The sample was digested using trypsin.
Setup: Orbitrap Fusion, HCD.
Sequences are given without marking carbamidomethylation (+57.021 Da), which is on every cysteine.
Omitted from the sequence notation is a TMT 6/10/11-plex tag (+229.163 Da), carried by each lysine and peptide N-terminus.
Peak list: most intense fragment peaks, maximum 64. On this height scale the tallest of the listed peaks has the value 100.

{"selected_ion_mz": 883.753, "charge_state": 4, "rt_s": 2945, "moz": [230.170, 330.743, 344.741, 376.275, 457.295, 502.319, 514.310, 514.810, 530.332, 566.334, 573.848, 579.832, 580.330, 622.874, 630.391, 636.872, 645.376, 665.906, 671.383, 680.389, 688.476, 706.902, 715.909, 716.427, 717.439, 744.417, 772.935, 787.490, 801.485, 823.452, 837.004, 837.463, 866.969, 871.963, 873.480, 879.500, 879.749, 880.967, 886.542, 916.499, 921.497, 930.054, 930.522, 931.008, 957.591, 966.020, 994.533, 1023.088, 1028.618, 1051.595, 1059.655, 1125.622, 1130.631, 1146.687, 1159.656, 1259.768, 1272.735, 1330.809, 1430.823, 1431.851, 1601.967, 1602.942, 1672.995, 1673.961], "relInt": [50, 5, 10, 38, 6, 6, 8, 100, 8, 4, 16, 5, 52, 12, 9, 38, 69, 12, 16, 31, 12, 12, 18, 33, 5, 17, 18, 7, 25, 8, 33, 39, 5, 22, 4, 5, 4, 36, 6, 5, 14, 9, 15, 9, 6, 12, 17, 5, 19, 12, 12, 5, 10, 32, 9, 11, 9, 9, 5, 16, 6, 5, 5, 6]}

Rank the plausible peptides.
TKPQDMISAGGESVAGITAISGKPGDK (0.99)

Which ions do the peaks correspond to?
- 230.17: whole tag
- 344.74: b2++
- 376.28: y1
- 457.30: b4++
- 502.32: SGK internal
- 514.81: b5++
- 530.33: y6++
- 573.85: y7++
- 580.33: b6++
- 630.39: y8++
- 636.87: b7++
- 645.38: y4
- 665.91: y9++
- 671.38: b8-H2O++
- 680.39: b8++
- 688.48: b2
- 706.90: b9-H2O++
- 715.91: b9++
- 716.43: y10++
- 744.42: b10++
- 772.94: b11++
- 801.49: y12++
- 837.00: y13++
- 871.96: b13-H2O++
- 879.50: prec-NH3++++
- 879.75: prec-NH3++++ isotope
- 880.97: b13++
- 886.54: y14++
- 916.50: y24+++
- 921.50: b14-H2O++
- 930.05: y15++
- 966.02: b15++
- 994.53: b16++
- 1023.09: y17++
- 1028.62: b5
- 1051.60: y18++
- 1059.66: y6
- 1130.63: y20++
- 1146.69: y7
- 1159.66: b6
- 1259.77: y8
- 1272.74: b7
- 1330.81: y9
- 1431.85: y10
- 1601.97: y12
- 1673.00: y13

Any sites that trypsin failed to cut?
None were missed.

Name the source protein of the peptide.
Calpastatin (CAST, P20810), residues 101 to 127.